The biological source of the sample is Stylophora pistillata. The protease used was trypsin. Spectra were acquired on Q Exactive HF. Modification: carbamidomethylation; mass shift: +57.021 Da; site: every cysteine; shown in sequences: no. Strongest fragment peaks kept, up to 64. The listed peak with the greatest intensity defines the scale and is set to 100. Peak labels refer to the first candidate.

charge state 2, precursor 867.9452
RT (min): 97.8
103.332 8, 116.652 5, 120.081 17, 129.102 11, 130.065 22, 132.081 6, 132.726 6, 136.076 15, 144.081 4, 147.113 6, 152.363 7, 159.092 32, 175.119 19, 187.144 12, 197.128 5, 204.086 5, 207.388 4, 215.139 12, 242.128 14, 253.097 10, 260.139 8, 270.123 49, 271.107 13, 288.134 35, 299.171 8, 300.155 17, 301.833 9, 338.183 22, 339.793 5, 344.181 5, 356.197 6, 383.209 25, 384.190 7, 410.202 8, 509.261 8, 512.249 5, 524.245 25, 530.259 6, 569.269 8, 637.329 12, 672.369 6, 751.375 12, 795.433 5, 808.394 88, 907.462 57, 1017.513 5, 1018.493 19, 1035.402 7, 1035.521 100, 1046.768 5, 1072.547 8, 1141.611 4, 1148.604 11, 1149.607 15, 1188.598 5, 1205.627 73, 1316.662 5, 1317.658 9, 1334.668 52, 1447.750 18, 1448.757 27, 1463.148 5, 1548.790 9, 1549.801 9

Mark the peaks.
175.119,y(1) +R
338.183,y(2) +Y
524.245,y(4) +GE
637.329,y(5) +L
751.375,y(6) +N
808.394,y(7) +G
907.462,y(8) +V
1035.521,y(9) +Q
1148.604,y(10) +I
1205.627,y(11) +G
1334.668,y(12) +E
1447.750,y(13) +I
1548.790,y(14) +T
288.134,b(2) +WT
530.259,b(4) +IE
1017.513,y(9)-H2O
1018.493,y(9)-NH3
509.261,y(9)-H2O(2+)
1188.598,y(11)-NH3
1316.662,y(12)-H2O
270.123,b(2)-H2O
383.209,b(3)-H2O
512.249,b(4)-H2O
569.269,b(5)-H2O
260.139,a(2)
187.144,TI-CO internal
197.128,TI-H2O internal
215.139,TI internal
299.171,GIQ internal
300.155,IEG internal
344.181,TIE internal
136.076,Imm-Y
159.092,Imm-W
1149.607,y(10)+i
1448.757,y(13)+i
1549.801,y(14)+i

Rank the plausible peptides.
  WTIEGIQVGNLGEYR 99%

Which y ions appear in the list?
y1, y2, y4, y5, y6, y7, y8, y9, y10, y11, y12, y13 and y14.

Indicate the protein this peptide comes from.
Hemicentin-1 (HMCN1, A0A2B4S520), residues 1437 to 1451.

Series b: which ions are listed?
b2 and b4.

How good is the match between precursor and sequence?
theoretical_mz=867.9441; error=+1.2 ppm.